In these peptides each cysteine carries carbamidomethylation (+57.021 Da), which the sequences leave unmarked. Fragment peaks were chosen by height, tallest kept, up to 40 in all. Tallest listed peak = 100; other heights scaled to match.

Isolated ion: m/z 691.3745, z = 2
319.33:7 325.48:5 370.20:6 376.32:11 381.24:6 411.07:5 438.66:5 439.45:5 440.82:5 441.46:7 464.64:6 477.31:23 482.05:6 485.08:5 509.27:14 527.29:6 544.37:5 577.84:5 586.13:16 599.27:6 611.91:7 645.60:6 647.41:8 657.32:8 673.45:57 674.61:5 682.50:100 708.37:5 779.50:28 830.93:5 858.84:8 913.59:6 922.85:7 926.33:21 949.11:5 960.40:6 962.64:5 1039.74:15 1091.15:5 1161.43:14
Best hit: QTILFAEDFLGK
Certainty: 90%
Modifications: none; Elemental formula: C65H100N14O19; Theoretical neutral mass: 1380.7289 Da; Bonds covered: 4 of 11; Measured neutral mass: 1380.734 Da; Order not fixed by the main ion series: Q1-I3, E7-K12
Ion assignments: [(325.48, "b3-H2O"), (682.50, "precursor-H2O 2+"), (708.37, "y6"), (779.50, "y7"), (926.33, "y8"), (1039.74, "y9")]

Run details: Organisms in this study: Acetobacterium wieringae and Anaerotignum neopropionicum DSM 3847. The study asks how a synthetic co-culture of the carboxydotrophic acetogen Acetobacterium wieringae strain JM and the propionigenic Anaerotignum neopropionicum converts carbon monoxide into propionate. Co-cultures grown on CO with acetate were sampled for proteomics at the acetogenic phase (day 4) and at later propionigenic phases (days 11 and 15); gel lanes were cut into slices and measured separately. The sample: strain: Acetobacterium wieringae strain JM + Anaerotignum neopropionicum DSM 3847; material: cell pellet; treatment: carbon monoxide with 20 mM acetate; medium: basal medium with 1 mM formate, 0.1 g/L yeast extract, 20 mM acetate, CO/N2/CO2 (50:30:20) headspace; time: day 15; extract: SDS lysate, in-gel trypsin digest; fraction: gel slice 1. Digestion of the proteins employed trypsin. Fragment spectra were generated by CID and measured on LTQ Orbitrap. The fragment scans are low resolution (about ±0.5 m/z).